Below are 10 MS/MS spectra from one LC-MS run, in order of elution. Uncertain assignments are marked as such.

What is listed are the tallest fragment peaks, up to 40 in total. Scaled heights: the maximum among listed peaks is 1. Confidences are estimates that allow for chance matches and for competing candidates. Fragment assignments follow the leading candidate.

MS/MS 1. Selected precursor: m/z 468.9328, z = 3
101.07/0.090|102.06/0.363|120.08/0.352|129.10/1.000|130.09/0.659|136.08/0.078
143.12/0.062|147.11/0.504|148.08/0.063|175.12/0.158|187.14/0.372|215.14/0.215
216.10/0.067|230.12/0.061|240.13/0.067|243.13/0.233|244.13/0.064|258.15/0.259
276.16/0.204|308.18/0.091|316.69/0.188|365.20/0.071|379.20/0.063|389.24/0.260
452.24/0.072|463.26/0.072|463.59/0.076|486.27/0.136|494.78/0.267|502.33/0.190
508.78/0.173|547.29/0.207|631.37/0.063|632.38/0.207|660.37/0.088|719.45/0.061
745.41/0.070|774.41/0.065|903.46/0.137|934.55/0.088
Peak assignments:
Imm-E: 102.06
y1-H2O: 129.10
y1-NH3: 130.09
y1: 147.11
y2-H2O: 258.15
y2: 276.16
y3: 389.24
b8++: 452.24
p-NH3+++: 463.26
p-NH3+++ 13C: 463.59
y4: 502.33
b9++: 508.78
b8: 903.46
Call: TTKTKDNNIIEK, 0.90
Molecular formula: C59H105N17O22
Theoretical neutral mass: 1403.7620 Da

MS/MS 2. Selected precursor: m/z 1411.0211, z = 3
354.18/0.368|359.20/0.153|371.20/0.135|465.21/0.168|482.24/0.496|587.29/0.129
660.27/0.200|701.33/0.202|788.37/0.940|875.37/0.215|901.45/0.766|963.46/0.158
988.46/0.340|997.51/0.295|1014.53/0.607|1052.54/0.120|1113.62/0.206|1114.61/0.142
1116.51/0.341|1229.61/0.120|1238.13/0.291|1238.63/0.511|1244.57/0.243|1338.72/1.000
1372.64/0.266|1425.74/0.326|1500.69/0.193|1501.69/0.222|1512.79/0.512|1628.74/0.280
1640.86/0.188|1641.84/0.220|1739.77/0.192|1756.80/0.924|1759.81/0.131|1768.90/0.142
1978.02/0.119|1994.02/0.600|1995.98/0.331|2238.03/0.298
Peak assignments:
internal QQP: 354.18
y3: 359.20
internal QQQP: 482.24
y5: 587.29
b6: 660.27
y6: 701.33
y7: 788.37
b8: 875.37
y8: 901.45
b9: 988.46
y18++: 997.51
y9: 1014.53
y19-H2O++: 1052.54
y10: 1113.62
b10: 1116.51
y22-NH3++: 1229.61
y22++: 1238.13
y22++ 13C: 1238.63
b11: 1244.57
y12: 1338.72
b12: 1372.64
y13: 1425.74
b13: 1500.69
b13 13C: 1501.69
y14: 1512.79
b14: 1628.74
y15: 1640.86
b15-NH3: 1739.77
b15: 1756.80
y16: 1768.90
y18: 1994.02
b19: 2238.03
Call: HGSTNYSQLQQQQQQPQQQPQQQSSPQVIISNNNSPR, 0.99
Molecular formula: C174H276N60O64
Theoretical neutral mass: 4230.0187 Da

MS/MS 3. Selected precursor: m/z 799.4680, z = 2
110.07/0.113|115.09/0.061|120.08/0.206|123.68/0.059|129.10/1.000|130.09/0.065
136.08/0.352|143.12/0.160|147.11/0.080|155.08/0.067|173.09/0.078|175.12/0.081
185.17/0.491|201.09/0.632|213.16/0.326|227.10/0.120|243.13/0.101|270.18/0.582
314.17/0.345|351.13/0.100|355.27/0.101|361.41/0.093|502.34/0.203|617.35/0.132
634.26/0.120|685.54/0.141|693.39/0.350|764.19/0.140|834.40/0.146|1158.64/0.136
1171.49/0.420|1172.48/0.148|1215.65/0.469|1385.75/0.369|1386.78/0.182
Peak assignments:
y1-H2O: 129.10
y1-NH3: 130.09
y1: 147.11
a2: 185.17
b2: 213.16
b3: 270.18
y4: 502.34
y5: 617.35
y13++: 693.39
y10: 1158.64
y11: 1215.65
y13: 1385.75
Call: LVGIGAEELVDKNLK, 0.99
Molecular formula: C71H124N18O23
Theoretical neutral mass: 1596.9087 Da

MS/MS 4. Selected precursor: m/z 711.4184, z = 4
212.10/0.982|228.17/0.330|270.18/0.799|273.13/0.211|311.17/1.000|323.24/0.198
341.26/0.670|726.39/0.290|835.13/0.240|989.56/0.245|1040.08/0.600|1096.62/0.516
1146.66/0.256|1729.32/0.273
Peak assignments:
internal PN: 212.10
b2: 228.17
internal PNV: 311.17
b3-H2O: 323.24
b3: 341.26
y6: 726.39
y17++: 989.56
y18++: 1040.08
y19++: 1096.62
Call: VKLPNVLTTPIRPDLVNFVHTNLNK, 0.90
Molecular formula: C130H216N36O35
Theoretical neutral mass: 2841.6229 Da

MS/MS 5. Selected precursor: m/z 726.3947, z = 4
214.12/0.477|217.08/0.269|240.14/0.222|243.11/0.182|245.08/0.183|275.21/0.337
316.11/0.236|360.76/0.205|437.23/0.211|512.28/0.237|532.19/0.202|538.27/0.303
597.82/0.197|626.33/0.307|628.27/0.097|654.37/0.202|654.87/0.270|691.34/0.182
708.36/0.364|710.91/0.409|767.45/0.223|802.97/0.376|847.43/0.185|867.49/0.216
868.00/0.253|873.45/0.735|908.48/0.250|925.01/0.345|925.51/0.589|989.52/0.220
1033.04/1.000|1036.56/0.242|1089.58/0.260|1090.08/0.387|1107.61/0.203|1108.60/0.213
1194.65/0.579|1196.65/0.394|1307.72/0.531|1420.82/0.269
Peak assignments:
internal NV: 214.12
internal SE: 217.08
internal QN: 243.11
internal ED: 245.08
y2: 275.21
internal DEA: 316.11
b5: 512.28
y10++: 597.82
b6: 626.33
y11++: 654.37
y11++ 13C: 654.87
b7-NH3: 708.36
y12++: 710.91
y13++: 767.45
y14++: 802.97
y15++: 867.49
y15++ 13C: 868.00
y7: 908.48
y16++: 925.01
b9: 925.51
y17++: 989.52
y18++: 1033.04
y8: 1036.56
y19++: 1089.58
y19++ 13C: 1090.08
y9: 1107.61
y9 13C: 1108.60
y10: 1194.65
y11: 1307.72
y12: 1420.82
Call: GIQNVNVLSEDEALLLSAKEEFVEKK, 0.99
Molecular formula: C128H212N32O44
Theoretical neutral mass: 2901.5335 Da

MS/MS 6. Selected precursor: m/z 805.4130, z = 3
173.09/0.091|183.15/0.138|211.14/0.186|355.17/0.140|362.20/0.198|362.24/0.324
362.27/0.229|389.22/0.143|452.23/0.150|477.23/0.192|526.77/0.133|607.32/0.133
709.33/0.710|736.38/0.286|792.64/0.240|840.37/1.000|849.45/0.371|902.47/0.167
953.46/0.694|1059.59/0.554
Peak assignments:
internal PI-CO: 183.15
internal PI: 211.14
b6++: 355.17
y4: 389.22
b4: 452.23
b8++: 477.23
b9++: 526.77
y6: 607.32
b6: 709.33
y7: 736.38
b7: 840.37
y8: 849.45
b8: 953.46
y10: 1059.59
Call: HSQVEQMIVESSPILEAFGNAK, 0.90
Molecular formula: C105H168N28O35S
Theoretical neutral mass: 2413.1948 Da

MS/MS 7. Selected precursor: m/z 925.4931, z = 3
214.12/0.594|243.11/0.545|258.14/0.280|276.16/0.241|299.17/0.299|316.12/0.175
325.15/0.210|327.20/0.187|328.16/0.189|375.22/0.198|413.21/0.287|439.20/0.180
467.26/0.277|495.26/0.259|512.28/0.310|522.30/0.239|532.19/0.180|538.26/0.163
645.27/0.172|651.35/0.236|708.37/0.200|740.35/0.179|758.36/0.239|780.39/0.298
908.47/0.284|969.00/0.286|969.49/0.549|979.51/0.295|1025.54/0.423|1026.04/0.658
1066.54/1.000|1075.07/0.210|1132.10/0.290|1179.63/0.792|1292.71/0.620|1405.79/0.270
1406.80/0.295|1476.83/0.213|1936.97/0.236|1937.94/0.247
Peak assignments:
internal NV: 214.12
internal QN: 243.11
y2-H2O: 258.14
y2: 276.16
b3: 299.17
internal DEA: 316.12
internal NVL: 327.20
internal NVN: 328.16
y3: 375.22
b4: 413.21
b5-NH3: 495.26
b5: 512.28
y4: 522.30
y5: 651.35
b7-NH3: 708.37
y6: 780.39
y7: 908.47
y17++: 969.00
y17++ 13C: 969.49
y8: 979.51
y18++: 1025.54
y18++ 13C: 1026.04
y9: 1066.54
y19++: 1075.07
y20++: 1132.10
y10: 1179.63
y11: 1292.71
y12: 1405.79
y12 13C: 1406.80
y13: 1476.83
y17: 1936.97
Call: GIQNVNVLSEDEALLLSAKEEFVEK, 0.99
Molecular formula: C122H200N30O43
Theoretical neutral mass: 2773.4386 Da

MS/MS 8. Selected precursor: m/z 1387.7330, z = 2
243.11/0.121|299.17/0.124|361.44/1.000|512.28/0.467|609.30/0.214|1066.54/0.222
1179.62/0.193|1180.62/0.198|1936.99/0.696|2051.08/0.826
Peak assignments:
internal QN: 243.11
b3: 299.17
b5: 512.28
b6-NH3: 609.30
y9: 1066.54
y10: 1179.62
y10 13C: 1180.62
y17: 1936.99
Call: GIQNVNVLSEDEALLLSAKEEFVEK, 0.60

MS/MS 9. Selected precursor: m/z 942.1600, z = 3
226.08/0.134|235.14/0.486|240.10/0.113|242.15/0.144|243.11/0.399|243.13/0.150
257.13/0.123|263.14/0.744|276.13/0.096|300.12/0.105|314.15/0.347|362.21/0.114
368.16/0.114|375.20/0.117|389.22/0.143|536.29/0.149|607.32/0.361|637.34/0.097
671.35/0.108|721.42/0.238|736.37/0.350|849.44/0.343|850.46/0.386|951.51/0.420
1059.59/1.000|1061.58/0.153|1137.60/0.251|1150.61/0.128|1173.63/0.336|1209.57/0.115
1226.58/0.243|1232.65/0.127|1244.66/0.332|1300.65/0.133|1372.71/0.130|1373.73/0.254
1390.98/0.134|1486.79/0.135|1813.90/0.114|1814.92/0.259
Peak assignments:
b2-NH3: 226.08
internal QI: 242.15
b2: 243.11
internal LE: 243.13
internal QQ: 257.13
internal AFG: 276.13
b3: 314.15
y4: 389.22
y5: 536.29
y6: 607.32
y7: 736.37
y8: 849.44
y10: 1059.59
y11: 1173.63
b12: 1226.58
y12: 1244.66
y13: 1372.71
Call: NQANGSGVLEQQILQANPILEAFGNAK, 0.90
Molecular formula: C122H198N36O41
Theoretical neutral mass: 2823.4515 Da
Likely interfering peptide: VYVFQVFKPSDLTYWTEGLKEFK (3+), giving b2 263.14, b3 362.21, b5 637.34, y6 721.42, y8 951.51, y9 1137.60, y15 1813.90

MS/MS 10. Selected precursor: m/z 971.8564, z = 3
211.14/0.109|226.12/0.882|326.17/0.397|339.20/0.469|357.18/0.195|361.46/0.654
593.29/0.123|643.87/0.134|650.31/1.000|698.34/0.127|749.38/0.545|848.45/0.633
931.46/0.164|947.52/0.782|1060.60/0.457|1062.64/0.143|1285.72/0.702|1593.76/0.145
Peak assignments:
internal PL: 211.14
internal PQ: 226.12
internal DPL: 326.17
internal LPQ: 339.20
b3: 357.18
y6: 593.29
y7: 650.31
y8: 749.38
y9: 848.45
y10: 947.52
y11: 1060.60
y13: 1285.72
Call: LQDVFNTLGSDPLDLPQIVVVGSQSSGK, 0.90
Molecular formula: C128H209N33O44
Theoretical neutral mass: 2912.5131 Da

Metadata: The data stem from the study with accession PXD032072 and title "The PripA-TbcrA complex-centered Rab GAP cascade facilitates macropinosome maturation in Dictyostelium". The biological material was derived from Dictyostelium discoideum. The study identifies the PripA-TbcrA complex acting as a Rab GAP cascade during macropinosome maturation in Dictyostelium. Proteins bound to PripA-GFP were pulled down with anti-GFP beads, separated by SDS-PAGE, and each lane was cut into three slices for LC-MS/MS. The digestion used trypsin. Fragment spectra were generated by HCD and measured on Q Exactive.